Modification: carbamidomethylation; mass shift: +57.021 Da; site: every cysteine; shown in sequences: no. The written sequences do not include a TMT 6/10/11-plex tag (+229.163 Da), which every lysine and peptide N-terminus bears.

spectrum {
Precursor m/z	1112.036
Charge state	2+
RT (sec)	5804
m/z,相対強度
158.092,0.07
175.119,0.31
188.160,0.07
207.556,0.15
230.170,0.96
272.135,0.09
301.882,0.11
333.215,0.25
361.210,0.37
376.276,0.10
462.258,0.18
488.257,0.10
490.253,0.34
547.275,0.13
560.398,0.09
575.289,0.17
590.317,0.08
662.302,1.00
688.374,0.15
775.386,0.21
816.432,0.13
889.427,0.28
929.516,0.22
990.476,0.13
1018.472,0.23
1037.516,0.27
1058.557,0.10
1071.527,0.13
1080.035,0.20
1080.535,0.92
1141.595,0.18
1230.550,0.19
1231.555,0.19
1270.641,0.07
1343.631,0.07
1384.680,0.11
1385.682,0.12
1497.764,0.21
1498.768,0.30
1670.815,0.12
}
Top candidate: MEGDLNEM(+15.99)EIQLSQANR
Confidence: confident
Modifications: oxidation on M8
Elemental formula: C87[13C]4H152N25[15N]O34S2
Calculated mass: 2222.0510 Da
Bonds covered: 14 of 16
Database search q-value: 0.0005
Order taken from the database: Q14-N16
Ion assignments: 158.092 is y(1)-NH3; 175.119 is y(1); 230.170 is intact tag; 272.135 is y(2)-NH3; 333.215 is a(1); 361.210 is b(1); 462.258 is a(2); 488.257 is y(4); 490.253 is b(2); 547.275 is b(3); 575.289 is y(5); 662.302 is b(4); 688.374 is y(6); 775.386 is b(5); 816.432 is y(7); 889.427 is b(6); 929.516 is y(8); 990.476 is a(7); 1018.472 is b(7); 1058.557 is y(9); 1080.035 is precursor-CH4SO 2+; 1141.595 is y(10)-CH4SO; 1230.550 is b(9)-CH4SO; 1231.555 is b(9)-CH4SO isotope; 1270.641 is y(11)-CH4SO; 1343.631 is b(10)-CH4SO; 1384.680 is y(12)-CH4SO; 1385.682 is y(12)-CH4SO isotope; 1497.764 is y(13)-CH4SO; 1498.768 is y(13)-CH4SO isotope

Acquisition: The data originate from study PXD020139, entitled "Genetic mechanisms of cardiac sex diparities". The sample was sourced from Mus musculus. The sample: material: heart; mixed conditions: sexes and strains or genotypes in one TMT set; fraction: 3. Protease for the digest: trypsin. Acquisition details: instrument Q Exactive HF, fragmentation HCD.